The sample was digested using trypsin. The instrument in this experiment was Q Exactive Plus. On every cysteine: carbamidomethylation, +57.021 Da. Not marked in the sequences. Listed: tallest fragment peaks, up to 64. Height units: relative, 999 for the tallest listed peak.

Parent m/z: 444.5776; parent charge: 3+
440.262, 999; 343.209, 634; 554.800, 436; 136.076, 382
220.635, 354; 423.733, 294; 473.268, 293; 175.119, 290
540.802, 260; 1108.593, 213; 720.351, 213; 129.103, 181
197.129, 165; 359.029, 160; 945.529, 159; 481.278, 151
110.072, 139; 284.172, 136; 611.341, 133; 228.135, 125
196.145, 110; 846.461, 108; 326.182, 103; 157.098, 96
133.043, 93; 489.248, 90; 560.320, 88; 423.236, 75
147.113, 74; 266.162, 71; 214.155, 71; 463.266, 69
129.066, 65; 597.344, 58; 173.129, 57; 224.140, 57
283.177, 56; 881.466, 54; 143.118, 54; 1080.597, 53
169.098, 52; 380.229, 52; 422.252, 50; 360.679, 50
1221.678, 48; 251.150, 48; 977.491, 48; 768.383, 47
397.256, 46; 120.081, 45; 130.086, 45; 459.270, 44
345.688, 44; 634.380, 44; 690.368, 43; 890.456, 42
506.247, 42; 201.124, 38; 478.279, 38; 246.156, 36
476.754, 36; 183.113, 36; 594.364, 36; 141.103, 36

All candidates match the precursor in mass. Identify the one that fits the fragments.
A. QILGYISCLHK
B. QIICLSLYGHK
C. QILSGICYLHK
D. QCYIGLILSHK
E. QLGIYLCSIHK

Option C.

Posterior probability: 99%
Fragment matches:
* 147.113 = y1
* 284.172 = y2
* 397.256 = y3
* 560.320 = y4
* 720.351 = y5
* 360.679 = y5(2+)
* 890.456 = y7
* 977.491 = y8
* 489.248 = y8(2+)
* 129.103 = y1-H2O
* 130.086 = y1-NH3
* 266.162 = y2-H2O
* 380.229 = y3-NH3
* 224.140 = b2-H2O
* 481.278 = b5-H2O
* 594.364 = b6-H2O
* 214.155 = a2
* 110.072 = imm(H)
* 133.043 = imm(C(cam))
* 136.076 = imm(Y)
Probably mixed in: GVALHRPDVYLLPPAR, 4+, precursor 444.26. Ions: b2 157.098, y1 175.119, b3 228.135, y2 246.156, y3 343.209, y4 440.262, b5 478.279, b6 634.380, b8 846.461, b9 945.529, b10 1108.593, b11 1221.678